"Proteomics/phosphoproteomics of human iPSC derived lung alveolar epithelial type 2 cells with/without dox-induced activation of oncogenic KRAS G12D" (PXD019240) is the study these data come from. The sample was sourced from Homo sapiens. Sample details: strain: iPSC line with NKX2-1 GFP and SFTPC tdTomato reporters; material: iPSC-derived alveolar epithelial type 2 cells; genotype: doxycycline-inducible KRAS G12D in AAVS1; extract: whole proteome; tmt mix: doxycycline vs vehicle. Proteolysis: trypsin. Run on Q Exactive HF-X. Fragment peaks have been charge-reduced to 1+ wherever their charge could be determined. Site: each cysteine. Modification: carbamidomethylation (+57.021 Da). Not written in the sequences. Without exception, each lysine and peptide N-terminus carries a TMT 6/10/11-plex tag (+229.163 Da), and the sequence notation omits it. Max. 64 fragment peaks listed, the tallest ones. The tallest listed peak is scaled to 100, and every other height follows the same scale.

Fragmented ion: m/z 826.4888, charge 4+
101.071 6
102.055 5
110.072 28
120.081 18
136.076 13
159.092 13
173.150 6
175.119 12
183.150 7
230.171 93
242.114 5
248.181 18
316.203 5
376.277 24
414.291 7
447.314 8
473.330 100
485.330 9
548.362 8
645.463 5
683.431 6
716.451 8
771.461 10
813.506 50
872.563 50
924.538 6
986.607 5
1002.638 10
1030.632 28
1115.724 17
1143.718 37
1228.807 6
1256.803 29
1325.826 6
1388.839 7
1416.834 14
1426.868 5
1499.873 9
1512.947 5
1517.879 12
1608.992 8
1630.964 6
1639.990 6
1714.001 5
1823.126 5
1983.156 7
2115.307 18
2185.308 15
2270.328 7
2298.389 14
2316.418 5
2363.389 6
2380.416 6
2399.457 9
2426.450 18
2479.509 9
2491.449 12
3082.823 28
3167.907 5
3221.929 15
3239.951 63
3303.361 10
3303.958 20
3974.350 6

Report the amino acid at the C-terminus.
Lysine, written K.

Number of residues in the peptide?
22 amino acid residues.

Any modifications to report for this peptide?
Affirmative: oxidation on M12.

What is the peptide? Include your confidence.
GLKDGTILCTLM[+15.9949]NKLQPGSVPK
Match confidence: secure, 99%

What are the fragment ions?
{"101.071": "imm. Q", "230.171": "tag ion", "242.114": "internal-PGS", "376.277": "y(1)", "473.330": "y(2)", "716.451": "y(5)", "813.506": "y(6)", "872.563": "b(4)", "924.538": "y(7)-NH3", "1002.638": "a(6)", "1030.632": "b(6)", "1115.724": "a(7)", "1143.718": "b(7)", "1228.807": "a(8)", "1256.803": "b(8)", "1388.839": "a(9)", "1416.834": "b(9)", "1499.873": "b(10)-H2O", "1517.879": "b(10)", "1608.992": "y(11)-CH4SO", "1630.964": "b(11)", "1714.001": "b(12)-CH4SO", "1823.126": "y(13)-CH4SO", "1983.156": "y(14)-CH4SO", "2185.308": "b(14)-CH4SO", "2298.389": "b(15)-CH4SO", "2426.450": "b(16)-CH4SO"}

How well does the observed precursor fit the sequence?
The error is -0.5 ppm relative to the theoretical m/z of 826.4892.